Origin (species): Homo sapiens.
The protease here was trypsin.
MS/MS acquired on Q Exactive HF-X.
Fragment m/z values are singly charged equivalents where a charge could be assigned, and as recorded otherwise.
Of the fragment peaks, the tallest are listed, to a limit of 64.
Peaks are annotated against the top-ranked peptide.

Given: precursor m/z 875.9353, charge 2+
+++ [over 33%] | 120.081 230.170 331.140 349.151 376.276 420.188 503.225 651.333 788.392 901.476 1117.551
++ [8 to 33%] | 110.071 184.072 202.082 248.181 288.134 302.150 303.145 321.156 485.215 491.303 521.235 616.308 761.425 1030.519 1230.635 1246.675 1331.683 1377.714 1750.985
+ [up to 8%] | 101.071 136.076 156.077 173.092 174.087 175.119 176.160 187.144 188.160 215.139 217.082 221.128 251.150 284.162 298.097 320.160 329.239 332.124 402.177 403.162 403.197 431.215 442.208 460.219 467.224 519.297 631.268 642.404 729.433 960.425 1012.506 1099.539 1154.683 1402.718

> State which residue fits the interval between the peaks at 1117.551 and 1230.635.
Between the peaks lies a gap of 113.084, matching leucine or isoleucine (L/I), for which the residue mass is 113.084.

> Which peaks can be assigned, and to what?
y1 +K[+229.1629] (376.276), y2 +D (491.303), y3 +C[+57.0215] (651.333), y4 +H (788.392), y5 +L (901.476), y6 +E (1030.519), y7 +S (1117.551), y8 +L (1230.635), b5 (521.235), y6-H2O (1012.506), y7-H2O (1099.539), b3-H2O (288.134), b5-H2O (503.225), b6-H2O (616.308), int(SE) (217.082), int(LH) (251.150), int(HC[+57.0215]) (298.097), int(SELH) (467.224), imm(Q) (101.071), imm(H) (110.071), imm(F) (120.081), intact tag (230.170)

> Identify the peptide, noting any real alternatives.
GTFSQLSELHC[+57.0215]DK[+229.1629]
Confidence: 99%